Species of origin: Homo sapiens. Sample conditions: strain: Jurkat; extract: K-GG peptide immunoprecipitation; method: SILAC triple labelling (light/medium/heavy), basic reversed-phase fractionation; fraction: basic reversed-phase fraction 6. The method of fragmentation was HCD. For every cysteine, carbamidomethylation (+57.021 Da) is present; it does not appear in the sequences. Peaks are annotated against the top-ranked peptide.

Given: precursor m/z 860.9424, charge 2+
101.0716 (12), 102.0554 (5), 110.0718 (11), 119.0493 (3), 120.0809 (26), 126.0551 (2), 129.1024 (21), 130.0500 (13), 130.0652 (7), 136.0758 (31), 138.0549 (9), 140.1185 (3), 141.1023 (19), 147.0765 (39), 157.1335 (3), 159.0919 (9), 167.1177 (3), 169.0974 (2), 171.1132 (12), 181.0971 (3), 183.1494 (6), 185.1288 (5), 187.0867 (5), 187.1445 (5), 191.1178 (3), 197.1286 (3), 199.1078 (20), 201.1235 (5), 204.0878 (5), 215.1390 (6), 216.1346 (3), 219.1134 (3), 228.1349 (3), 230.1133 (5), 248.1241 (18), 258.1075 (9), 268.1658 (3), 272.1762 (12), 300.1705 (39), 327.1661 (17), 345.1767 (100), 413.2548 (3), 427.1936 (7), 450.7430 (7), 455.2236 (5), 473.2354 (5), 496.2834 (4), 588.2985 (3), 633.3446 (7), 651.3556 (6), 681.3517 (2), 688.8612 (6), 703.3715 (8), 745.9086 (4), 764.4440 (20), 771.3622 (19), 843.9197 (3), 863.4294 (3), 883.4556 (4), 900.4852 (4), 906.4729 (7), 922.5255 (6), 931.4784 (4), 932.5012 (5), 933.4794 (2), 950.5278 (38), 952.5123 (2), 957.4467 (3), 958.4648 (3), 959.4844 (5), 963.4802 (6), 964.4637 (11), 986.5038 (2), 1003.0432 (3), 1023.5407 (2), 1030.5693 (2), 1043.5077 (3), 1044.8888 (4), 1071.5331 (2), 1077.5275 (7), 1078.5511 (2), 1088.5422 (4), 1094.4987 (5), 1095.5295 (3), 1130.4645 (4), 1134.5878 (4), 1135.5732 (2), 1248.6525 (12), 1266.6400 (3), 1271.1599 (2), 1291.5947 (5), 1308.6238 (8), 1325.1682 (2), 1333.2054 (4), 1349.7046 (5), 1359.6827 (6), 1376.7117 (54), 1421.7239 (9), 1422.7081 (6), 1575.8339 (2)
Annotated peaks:
mz,ion
345.1767,y3
1376.7117,b11
300.1705,b2
147.0765,y1
950.5278,b7
199.1078,internal PT
764.4440,b6
771.3622,y7
248.1241,y2
327.1661,y3-H2O
130.0500,y1-NH3
272.1762,a2
171.1132,internal PT-CO
1248.6525,b10
101.0716,immonium Q
110.0718,immonium H
1421.7239,y12
159.0919,immonium W
1308.6238,y11
427.1936,internal PSNQ
1359.6827,b11-NH3
688.8612,b11++
215.1390,internal LT
922.5255,a7
1094.4987,y9
455.2236,y4-H2O
1291.5947,y11-NH3
187.1445,internal LT-CO
473.2354,y4
230.1133,y2-H2O
197.1286,internal LT-H2O
413.2548,b3
957.4467,y8
181.0971,internal PT-H2O
Assignment: LWLTLHWPSNQPTQ
Reliability: almost certain
Mods: none; Formula: C81H117N21O21; Theoretical neutral mass: 1719.8733 Da; Error: -1.8 ppm; Bonds covered: 9 of 13; Observed mass: 1719.870 Da